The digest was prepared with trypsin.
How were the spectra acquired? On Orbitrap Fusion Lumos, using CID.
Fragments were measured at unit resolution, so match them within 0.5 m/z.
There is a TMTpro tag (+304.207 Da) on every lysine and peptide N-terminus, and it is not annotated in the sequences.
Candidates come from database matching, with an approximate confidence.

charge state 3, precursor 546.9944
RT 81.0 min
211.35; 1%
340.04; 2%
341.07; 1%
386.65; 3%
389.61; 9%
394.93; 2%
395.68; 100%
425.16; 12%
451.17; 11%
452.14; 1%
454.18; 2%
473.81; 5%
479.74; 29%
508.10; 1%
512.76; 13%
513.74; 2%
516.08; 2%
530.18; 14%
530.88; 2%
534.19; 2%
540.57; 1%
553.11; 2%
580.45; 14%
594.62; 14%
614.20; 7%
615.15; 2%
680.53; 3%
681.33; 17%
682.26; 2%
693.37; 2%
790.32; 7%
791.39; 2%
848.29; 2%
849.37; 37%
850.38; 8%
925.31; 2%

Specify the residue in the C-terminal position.
K = lysine.

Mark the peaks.
y1+ +K at 451.17, y4+ +PIE at 790.32, y4++ at 395.68, y6++ +PA at 479.74, b3+ +SAA at 534.19, b4+ +F at 681.33, b5++ +P at 389.61, b6+ +A at 849.37, b6++ at 425.16, b7++ +P at 473.81, b8++ +I at 530.18, b9++ +E at 594.62, b3-H2O+ at 516.08, y2+ or y8-NH3++ at 580.45, y1+ isotope at 452.14, b4+ isotope at 682.26, y4+ isotope at 791.39, b6+ isotope at 850.38

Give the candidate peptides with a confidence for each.
SAAFPAPIEK
Conf.: very high, 99%

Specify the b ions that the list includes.
b3, b4, b5, b6, b7, b8 and b9.

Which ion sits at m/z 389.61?
The signal at m/z 389.61 is annotated b5++: the first 5 residues (SAAFP), charge 2+.

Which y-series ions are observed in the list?
y1, y4 and y6.

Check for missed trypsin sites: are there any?
There are none.